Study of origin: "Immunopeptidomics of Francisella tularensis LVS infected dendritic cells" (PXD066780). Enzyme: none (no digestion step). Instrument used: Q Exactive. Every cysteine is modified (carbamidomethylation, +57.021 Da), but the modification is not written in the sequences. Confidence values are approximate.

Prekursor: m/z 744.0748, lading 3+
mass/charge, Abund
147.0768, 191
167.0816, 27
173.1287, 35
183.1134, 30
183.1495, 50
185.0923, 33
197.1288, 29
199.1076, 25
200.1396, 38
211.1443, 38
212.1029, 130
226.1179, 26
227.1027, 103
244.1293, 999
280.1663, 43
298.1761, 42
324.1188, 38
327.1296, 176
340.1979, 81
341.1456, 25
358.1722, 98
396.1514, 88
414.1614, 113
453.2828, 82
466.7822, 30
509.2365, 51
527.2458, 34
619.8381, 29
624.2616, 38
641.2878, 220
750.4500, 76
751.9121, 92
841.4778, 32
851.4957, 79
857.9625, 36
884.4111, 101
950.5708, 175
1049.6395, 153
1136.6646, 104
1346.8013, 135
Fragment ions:
mz,ion
147.0768,y1
244.1293,y2
358.1722,y3
884.4111,y8
211.1443,b2
453.2828,b4
750.4500,b7
851.4957,b8
950.5708,b9
1049.6395,b10
1136.6646,b11
1346.8013,b13
226.1179,y2-18
227.1027,y2-17
341.1456,y3-17
466.7822,b9-18(2+)
183.1495,a2
167.0816,internal-SP-18
185.0923,internal-SP
199.1076,internal-PT
212.1029,internal-PN
280.1663,internal-PTV-18
298.1761,internal-PTV
327.1296,internal-PND
340.1979,internal-PNK
414.1614,internal-PNDS
527.2458,internal-PNDSI
641.2878,internal-PNDSIN
Peptide: LPNKPTVTVVSPLPNDSINPQ
Estimated probability: 0.99
Mods: none; Mass error: +0.9 ppm; Share of listed intensity explained: 86%; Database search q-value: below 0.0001; Source protein: Protein EVI2B (Evi2b, Q8VD58); Residues whose order the peaks leave open: L1-P2, N3-K4, P5-V7, P12-L13, P14-I18